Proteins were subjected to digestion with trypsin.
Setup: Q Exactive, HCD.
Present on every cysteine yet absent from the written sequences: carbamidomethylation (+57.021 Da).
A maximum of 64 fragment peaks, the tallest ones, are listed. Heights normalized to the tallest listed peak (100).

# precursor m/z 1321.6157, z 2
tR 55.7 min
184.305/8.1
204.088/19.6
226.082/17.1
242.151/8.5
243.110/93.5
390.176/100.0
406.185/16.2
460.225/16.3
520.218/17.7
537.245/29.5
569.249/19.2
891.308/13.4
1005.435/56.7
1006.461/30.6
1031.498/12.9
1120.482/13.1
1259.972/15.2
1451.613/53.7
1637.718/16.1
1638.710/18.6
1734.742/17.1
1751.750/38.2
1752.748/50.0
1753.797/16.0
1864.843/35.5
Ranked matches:
1. NQFFLQLNSVTTEDTATYYCAR (99%)
Molecular formula: C116H172N30O39S; Monoisotopic mass: 2641.2119 Da; Error: +1.9 ppm; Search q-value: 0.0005; Stretches of unproven order: N1-Q2, L5-Q6, S9-V10, T11-E13, T15-Y18, C20-R22
Labelled peaks:
y3 406.185
y4 569.249
y8 1005.435
y9 1120.482
y12 1451.613
y14 1637.718
y15 1751.750
y16 1864.843
b2 243.110
b3 390.176
b4 537.245
y15-NH3 1734.742
b2-NH3 226.082
b4-NH3 520.218
int. LQ 242.151
y14 isotope 1638.710
y15 isotope 1752.748